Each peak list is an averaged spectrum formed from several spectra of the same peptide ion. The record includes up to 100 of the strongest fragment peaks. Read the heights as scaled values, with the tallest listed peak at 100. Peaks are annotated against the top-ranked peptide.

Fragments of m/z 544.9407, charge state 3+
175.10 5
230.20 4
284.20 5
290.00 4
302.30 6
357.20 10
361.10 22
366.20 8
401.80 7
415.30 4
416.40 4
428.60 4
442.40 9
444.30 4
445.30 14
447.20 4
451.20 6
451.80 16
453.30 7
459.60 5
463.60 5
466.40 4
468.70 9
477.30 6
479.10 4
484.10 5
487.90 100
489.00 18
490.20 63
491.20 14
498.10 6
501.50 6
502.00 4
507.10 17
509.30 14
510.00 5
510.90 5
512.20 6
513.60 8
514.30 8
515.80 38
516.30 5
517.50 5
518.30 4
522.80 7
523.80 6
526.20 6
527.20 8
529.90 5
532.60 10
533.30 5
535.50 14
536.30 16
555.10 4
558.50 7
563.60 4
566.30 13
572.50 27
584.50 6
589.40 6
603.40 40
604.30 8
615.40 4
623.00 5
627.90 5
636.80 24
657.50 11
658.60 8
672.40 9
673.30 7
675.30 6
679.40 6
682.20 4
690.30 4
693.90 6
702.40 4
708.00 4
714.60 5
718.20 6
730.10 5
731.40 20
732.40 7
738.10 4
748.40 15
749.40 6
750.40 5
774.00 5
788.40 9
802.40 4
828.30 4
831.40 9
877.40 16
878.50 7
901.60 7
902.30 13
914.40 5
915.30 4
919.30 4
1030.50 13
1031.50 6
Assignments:
- 175.10: y(1)
- 230.20: b(2)
- 361.10: y(3)
- 451.80: b(8)^2+
- 490.20: y(4)
- 491.20: y(4) iso1
- 515.80: b(9)^2+
- 522.80: y(9)^2+
- 572.50: b(10)^2+
- 603.40: y(5)
- 604.30: y(5) iso1
- 636.80: b(11)^2+
- 672.40: b(12)^2+
- 702.40: y(12)^2+
- 731.40: y(6)
- 732.40: y(6) iso1
- 802.40: y(7)
- 831.40: b(7)
- 902.30: b(8)
- 1030.50: b(9)
- 1031.50: b(9) iso1
Peptide: TKTEEELAQIEADR
Confidence: almost certain, 99%
PTMs: none | Formula: C67H113N19O28 | Calculated mass: 1631.8002 Da | Explained intensity: 36% | Bond coverage: 9 of 13 | Organism: Schizosaccharomyces pombe

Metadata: The origin of the sample is Schizosaccharomyces pombe. The technique used to fragment the peptides was CID. Expect fragment mass errors of up to 0.5 m/z.